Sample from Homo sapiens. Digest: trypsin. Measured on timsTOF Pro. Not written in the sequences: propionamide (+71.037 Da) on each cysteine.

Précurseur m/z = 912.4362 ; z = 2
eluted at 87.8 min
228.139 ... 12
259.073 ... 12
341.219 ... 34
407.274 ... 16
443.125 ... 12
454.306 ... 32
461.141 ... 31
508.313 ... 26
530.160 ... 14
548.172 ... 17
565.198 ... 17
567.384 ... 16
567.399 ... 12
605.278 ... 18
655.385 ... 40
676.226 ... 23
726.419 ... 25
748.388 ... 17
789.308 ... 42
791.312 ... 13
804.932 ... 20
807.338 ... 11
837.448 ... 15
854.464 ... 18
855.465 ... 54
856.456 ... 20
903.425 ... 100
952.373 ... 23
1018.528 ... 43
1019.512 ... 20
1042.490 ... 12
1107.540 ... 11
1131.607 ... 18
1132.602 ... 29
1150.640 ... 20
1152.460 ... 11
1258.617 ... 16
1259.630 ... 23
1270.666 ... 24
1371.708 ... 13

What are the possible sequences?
{"QM[Oxidation]SDSQLYEAFTFLK": 0.99}

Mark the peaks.
parent-H2O++ (903.425) | y7 (855.465) | y8 (1018.528) | b7-NH3 (789.308) | y5 (655.385) | b4-NH3 (461.141) | y4 (508.313) | y6 (726.419) | b6-NH3 (676.226) | b8-NH3 (952.373) | y9 (1131.607) | b5-NH3 (548.172) | b5 (565.198) | y7-H2O (837.448) | b2-NH3 (259.073) | b10-NH3 (1152.460)

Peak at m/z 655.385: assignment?
m/z 655.385 corresponds to y5, i.e. the last 5 residues (FTFLK), charge 1+.

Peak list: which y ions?
y4, y5, y6, y7, y8 and y9.

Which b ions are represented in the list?
b5.

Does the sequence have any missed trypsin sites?
No missed cleavages.